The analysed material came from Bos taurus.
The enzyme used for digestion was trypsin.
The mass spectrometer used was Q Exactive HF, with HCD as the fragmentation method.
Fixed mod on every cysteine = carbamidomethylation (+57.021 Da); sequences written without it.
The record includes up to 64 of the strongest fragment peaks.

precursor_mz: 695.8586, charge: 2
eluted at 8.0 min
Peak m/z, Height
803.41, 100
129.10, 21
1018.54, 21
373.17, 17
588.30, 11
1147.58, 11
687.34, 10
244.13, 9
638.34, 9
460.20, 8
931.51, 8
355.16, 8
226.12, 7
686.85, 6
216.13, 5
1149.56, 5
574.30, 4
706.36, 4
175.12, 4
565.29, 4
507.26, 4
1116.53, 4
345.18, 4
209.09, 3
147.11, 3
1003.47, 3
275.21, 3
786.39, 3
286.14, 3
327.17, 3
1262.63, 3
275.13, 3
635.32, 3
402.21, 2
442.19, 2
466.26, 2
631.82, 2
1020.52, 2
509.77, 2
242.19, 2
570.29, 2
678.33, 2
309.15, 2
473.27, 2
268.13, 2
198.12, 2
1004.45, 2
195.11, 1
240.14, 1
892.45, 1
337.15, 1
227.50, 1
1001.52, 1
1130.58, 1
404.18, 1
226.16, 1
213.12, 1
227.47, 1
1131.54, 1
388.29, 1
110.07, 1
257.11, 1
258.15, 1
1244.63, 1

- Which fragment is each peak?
  175.12,y1
216.13,a2
226.12,b2-H2O
226.16,internal KP
240.14,internal KE-H2O
244.13,b2
258.15,internal KE
345.18,a3
355.16,b3-H2O
373.17,b3
402.21,y7^2
442.19,b4-H2O
460.20,b4
466.26,y8^2
473.27,internal KESK
507.26,y4
509.77,y9^2
565.29,y10-H2O^2
570.29,b5-H2O
574.30,y10^2
588.30,b5
635.32,y5
638.34,y11^2
686.85,prec-H2O^2
687.34,prec-NH3^2
706.36,y6
786.39,y7-NH3
803.41,y7
931.51,y8
1001.52,y9-NH3
1018.54,y9
1147.58,y10

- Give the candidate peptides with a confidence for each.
  #1 DKESKPAQGQFR - 99%
Probably mixed in: KLEQCNTELKK (2+, m/z 695.88): y1 147.11, b2 242.19, y2 275.21, y3 388.29, y7 892.45, y8 1020.52, b9 1116.53, y9 1149.56, b10 1244.63, y10 1262.63